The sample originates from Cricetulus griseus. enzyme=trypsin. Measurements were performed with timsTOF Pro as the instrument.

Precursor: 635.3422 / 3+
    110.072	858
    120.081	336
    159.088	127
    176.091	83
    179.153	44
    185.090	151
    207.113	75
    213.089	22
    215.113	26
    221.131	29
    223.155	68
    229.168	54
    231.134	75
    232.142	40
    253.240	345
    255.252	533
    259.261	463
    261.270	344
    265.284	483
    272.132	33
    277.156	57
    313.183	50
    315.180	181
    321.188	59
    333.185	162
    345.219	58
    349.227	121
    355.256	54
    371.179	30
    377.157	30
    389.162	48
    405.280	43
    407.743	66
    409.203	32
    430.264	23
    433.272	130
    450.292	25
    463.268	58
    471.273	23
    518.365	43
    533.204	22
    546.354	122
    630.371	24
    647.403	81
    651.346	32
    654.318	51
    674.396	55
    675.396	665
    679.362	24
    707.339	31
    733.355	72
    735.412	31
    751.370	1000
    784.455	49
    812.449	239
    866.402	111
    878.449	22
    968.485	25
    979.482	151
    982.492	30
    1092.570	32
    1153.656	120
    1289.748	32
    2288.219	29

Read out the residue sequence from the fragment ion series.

Taking the precursor at m/z 635.3422 with its charge of 3+, we get a neutral mass of 1903.005 Da.

y series read C-terminus first; origin at water plus a proton (19.018):
y2 232.142: +213.124 = a gap consistent with G + R, or N + V
y3 333.185: +101.043 = T
y? 654.318: +321.133 = residues left unassigned
y? 751.370: +97.052 = P
y? 866.402: +115.032 = D
y? 979.482: +113.080 = L/I
y? 1092.570: +113.088 = L/I
Mass difference, last y ion to MH+: 811.44 = residues left unassigned

We read the b series from the N-terminus, starting from a proton (1.007):
b1 433.272: +432.265 = Q with the terminal +304.21
b2 546.354: +113.082 = L/I
b3 675.396: +129.042 = E
b4 812.449: +137.053 = H
b? 1153.656: +341.207 = residues left unassigned

These singly charged ions give only part of the sequence: (tmtpro)-QLEHLLDP<321.133>T<213.124>. I and L are not distinguished.

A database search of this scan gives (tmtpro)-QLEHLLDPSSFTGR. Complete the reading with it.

321.133 Da is SSF, whose residues add up to 321.132.
213.124 Da is GR, whose residues add up to 213.123.
Its calculated mass is 1903.012 Da, and the precursor gives 1903.005.

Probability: 0.99
Interpreted peaks:
232.142: y2
333.185: y3
654.318: y6
751.370: y7
866.402: y8
979.482: y9
1092.570: y10
433.272: b1
546.354: b2
675.396: b3
812.449: b4
463.268: b5(2+)
1153.656: b7
215.113: y2-NH3
315.180: y3-H2O
733.355: y7-H2O
405.280: a1
518.365: a2
647.403: a3
784.455: a4
185.090: int. PS
110.072: imm H
120.081: imm F